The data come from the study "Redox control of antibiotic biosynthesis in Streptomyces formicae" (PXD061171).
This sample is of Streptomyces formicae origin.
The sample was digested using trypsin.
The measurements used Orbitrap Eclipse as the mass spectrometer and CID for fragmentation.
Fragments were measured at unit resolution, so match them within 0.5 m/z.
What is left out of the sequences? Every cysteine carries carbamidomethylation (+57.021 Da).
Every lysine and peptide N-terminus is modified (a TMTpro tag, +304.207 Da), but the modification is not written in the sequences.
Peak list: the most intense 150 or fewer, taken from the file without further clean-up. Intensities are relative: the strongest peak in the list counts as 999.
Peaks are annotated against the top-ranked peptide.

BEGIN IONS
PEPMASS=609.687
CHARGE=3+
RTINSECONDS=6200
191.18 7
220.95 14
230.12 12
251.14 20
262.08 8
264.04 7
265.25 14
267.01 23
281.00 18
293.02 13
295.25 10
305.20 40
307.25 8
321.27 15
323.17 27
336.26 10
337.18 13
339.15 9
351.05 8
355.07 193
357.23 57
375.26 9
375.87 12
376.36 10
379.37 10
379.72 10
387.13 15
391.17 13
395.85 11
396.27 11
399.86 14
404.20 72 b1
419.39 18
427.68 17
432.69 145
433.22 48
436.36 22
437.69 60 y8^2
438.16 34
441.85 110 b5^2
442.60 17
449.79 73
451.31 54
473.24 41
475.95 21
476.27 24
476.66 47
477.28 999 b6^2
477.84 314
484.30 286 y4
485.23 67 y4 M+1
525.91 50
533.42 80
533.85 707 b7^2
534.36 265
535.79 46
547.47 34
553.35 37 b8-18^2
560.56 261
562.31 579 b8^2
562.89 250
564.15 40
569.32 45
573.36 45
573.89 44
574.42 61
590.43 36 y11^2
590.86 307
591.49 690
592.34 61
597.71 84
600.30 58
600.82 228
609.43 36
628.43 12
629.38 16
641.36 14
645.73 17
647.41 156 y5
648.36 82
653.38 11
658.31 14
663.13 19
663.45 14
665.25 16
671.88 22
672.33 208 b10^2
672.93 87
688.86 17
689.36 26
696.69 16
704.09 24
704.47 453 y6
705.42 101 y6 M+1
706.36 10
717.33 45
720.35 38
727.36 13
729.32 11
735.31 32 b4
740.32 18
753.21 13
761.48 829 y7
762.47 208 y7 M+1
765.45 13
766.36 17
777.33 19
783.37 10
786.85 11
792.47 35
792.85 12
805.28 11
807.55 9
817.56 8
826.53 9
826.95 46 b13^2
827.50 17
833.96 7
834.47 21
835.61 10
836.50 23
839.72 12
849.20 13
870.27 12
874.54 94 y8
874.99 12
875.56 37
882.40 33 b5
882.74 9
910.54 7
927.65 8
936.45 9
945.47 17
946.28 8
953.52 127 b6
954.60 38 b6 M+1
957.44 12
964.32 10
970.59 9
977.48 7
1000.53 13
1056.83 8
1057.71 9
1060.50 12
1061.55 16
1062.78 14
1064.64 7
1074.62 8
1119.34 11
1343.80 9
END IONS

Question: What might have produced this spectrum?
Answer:
* VPFSFALGGYPVLR	0.99

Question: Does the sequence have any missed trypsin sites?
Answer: Missed cleavages: none.

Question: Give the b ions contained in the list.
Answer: b1, b4, b5, b6, b7, b8, b10 and b13.

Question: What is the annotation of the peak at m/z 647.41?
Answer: The peak at m/z 647.41 is assigned to y5, which represents the last 5 residues (YPVLR), charge 1+.